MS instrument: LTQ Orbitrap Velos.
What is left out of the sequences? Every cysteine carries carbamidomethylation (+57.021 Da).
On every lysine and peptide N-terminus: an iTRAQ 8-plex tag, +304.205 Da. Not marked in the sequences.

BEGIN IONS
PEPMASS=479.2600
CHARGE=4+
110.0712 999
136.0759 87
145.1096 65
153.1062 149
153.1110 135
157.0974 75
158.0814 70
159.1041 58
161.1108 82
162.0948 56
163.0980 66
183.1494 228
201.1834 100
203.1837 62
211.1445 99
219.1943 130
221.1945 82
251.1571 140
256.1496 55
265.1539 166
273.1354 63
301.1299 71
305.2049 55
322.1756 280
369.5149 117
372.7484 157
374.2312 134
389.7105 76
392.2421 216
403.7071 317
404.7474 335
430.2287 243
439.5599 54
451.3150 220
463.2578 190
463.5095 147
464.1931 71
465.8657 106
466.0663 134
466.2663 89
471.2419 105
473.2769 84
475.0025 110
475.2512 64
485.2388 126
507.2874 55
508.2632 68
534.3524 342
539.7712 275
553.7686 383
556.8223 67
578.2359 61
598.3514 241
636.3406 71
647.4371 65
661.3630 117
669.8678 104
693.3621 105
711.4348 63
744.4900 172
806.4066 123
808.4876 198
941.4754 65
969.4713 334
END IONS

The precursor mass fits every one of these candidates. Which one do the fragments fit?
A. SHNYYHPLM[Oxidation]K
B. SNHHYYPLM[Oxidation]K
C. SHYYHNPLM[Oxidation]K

Option A: SHNYYHPLM[Oxidation]K. Count the b and y ions that match: 19 for A, 12 for B and 12 for C.

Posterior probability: 99%
Peak annotations: y1 at 451.3150, y2 at 598.3514, y3 at 711.4348, y4 at 808.4876, y4²⁺ at 404.7474, y5²⁺ at 473.2769, y7²⁺ at 636.3406, y8²⁺ at 693.3621, y9³⁺ at 508.2632, b1 at 392.2421, b2²⁺ at 265.1539, b3²⁺ at 322.1756, b4 at 806.4066, b4²⁺ at 403.7071, b5 at 969.4713, b5²⁺ at 485.2388, b6²⁺ at 553.7686, b6³⁺ at 369.5149, b8³⁺ at 439.5599, y2-CH4SO at 534.3524, y3-CH4SO at 647.4371, y4-CH4SO at 744.4900, y4-CH4SO²⁺ at 372.7484, y8-CH4SO²⁺ at 661.3630, b2-H2O²⁺ at 256.1496, a5 at 941.4754, parent-CH4SO⁴⁺ at 463.2578, parent-NH3⁴⁺ at 475.0025, PL-CO internal at 183.1494, PL internal at 211.1445, YH-CO internal at 273.1354, YH internal at 301.1299, YYH internal at 464.1931, HNYY internal at 578.2359, imm. H at 110.0712, imm. Y at 136.0759, parent-CH4SO⁴⁺ iso1 at 463.5095, parent-NH3⁴⁺ iso1 at 475.2512